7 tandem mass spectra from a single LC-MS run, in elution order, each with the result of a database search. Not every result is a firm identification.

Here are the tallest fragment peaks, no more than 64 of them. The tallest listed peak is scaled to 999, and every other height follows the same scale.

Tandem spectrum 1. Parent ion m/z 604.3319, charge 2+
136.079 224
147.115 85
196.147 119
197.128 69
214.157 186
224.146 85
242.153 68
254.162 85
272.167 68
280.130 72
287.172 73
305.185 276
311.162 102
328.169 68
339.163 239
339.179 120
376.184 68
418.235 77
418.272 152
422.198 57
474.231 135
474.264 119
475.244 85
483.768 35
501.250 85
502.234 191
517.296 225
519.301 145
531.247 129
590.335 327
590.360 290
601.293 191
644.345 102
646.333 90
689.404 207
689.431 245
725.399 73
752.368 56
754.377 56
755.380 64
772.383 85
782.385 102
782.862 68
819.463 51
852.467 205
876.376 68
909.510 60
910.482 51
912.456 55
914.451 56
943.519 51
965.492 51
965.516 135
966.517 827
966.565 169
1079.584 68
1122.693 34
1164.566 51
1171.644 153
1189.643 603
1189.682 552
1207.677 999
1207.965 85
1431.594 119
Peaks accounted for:
Y immonium: 136.079
y1: 147.115
a2: 214.157
b2-H2O: 224.146
b2: 242.153
y3-H2O: 287.172
y3: 305.185
b4-NH3: 339.163
y8-NH3++: 418.235
y4: 418.272
y10-NH3++: 475.244
y10++: 483.768
b5-H2O: 501.250
b5-NH3: 502.234
y6: 590.360
b6-NH3: 601.293
y7: 689.431
b8-H2O: 772.383
y8: 852.467
y9: 909.510
y10: 966.517
p: 1207.677
Candidate: QLGGYVATIGTK - 0.95

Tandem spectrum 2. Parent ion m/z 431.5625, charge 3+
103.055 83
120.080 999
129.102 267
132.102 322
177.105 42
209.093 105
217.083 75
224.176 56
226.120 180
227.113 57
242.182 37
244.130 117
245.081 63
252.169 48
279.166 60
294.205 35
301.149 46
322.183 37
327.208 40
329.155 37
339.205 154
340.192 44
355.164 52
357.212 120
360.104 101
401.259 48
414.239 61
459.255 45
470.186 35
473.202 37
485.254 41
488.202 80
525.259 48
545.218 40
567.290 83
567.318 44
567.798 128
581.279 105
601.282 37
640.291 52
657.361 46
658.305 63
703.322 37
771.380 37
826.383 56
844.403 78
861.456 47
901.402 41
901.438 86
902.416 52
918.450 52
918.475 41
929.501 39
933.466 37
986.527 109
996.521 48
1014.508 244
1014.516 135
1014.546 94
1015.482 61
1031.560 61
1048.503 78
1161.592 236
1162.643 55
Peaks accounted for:
F immonium: 120.080
y1: 132.102
b2-H2O: 226.120
b2: 244.130
y2: 279.166
b3-H2O: 339.205
b3-NH3: 340.192
b3: 357.212
int DED: 360.104
b7-H2O: 826.383
b7: 844.403
y8-H2O: 918.450
b9: 1014.508
b10: 1161.592
Candidate: DKLKDEDLGFL - 0.98

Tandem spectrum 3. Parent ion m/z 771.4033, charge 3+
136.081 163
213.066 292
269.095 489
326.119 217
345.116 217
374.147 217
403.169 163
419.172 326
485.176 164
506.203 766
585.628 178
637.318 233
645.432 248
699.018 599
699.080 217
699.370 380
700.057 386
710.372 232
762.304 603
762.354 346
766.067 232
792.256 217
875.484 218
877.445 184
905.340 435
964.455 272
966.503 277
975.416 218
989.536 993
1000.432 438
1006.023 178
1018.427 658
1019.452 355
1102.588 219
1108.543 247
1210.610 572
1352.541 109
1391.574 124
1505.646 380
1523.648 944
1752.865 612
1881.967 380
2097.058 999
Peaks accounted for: no ion series assigned
Candidate: not identified

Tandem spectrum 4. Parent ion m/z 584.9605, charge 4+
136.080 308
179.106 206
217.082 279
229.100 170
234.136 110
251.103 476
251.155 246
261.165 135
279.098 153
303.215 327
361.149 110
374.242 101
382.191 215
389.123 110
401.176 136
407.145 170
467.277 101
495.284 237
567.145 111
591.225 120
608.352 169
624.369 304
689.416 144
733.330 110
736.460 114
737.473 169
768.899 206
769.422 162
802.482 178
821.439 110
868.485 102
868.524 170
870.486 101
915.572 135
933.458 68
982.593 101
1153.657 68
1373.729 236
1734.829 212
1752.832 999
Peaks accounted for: no ion series assigned
Candidate: none found

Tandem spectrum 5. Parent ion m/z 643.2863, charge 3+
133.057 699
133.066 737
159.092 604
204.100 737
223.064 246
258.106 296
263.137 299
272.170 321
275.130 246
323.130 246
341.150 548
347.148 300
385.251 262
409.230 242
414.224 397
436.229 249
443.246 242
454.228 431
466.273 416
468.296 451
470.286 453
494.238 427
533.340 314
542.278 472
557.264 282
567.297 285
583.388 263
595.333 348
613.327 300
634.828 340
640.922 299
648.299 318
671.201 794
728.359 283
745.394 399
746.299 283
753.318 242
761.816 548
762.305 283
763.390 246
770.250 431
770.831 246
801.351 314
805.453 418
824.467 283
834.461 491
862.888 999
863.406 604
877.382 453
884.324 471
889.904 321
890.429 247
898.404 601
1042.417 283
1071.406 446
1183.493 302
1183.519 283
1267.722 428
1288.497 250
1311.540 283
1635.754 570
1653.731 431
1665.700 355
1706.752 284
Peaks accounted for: no ion series assigned
Candidate: unassigned

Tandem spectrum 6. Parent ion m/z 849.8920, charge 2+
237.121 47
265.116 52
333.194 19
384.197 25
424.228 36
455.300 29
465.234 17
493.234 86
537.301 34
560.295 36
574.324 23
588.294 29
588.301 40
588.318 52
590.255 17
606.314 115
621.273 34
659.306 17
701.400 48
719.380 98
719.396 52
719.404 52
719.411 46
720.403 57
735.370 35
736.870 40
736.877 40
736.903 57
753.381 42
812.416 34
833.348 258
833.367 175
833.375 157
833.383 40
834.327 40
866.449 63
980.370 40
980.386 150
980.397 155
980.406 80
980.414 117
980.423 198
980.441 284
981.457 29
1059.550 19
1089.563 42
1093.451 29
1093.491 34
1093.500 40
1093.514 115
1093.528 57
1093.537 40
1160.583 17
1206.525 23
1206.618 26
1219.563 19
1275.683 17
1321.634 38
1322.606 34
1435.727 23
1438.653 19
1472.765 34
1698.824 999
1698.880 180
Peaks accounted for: no ion series assigned
Candidate: no confident match

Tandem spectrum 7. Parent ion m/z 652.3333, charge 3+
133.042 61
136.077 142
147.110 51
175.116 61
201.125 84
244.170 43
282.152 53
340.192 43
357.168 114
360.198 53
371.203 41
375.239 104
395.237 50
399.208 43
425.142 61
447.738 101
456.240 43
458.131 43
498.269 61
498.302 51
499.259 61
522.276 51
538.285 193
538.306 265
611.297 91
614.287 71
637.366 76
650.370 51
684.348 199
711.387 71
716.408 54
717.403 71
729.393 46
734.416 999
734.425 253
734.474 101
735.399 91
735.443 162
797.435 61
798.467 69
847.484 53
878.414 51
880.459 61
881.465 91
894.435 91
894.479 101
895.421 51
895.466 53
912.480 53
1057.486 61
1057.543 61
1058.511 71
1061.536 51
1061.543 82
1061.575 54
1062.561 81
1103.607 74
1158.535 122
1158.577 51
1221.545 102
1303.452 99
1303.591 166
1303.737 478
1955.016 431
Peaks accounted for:
C(cam) immonium: 133.042
Y immonium: 136.077
y1: 175.116
y3: 375.239
b5: 498.269
y4: 538.306
y5: 637.366
b6: 684.348
y6-H2O: 716.408
y6-NH3: 717.403
y6: 734.416
b7: 797.435
b8-H2O: 880.459
y7: 894.435
b9: 1061.543
y9: 1158.577
Candidate: VMGPIWLTYC[Carbamidomethyl]PVYSLR - 0.99

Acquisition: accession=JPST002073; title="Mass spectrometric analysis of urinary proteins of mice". The sample was prepared from Mus musculus. The peptides result from digestion with trypsin. MS instrument: TripleTOF 5600.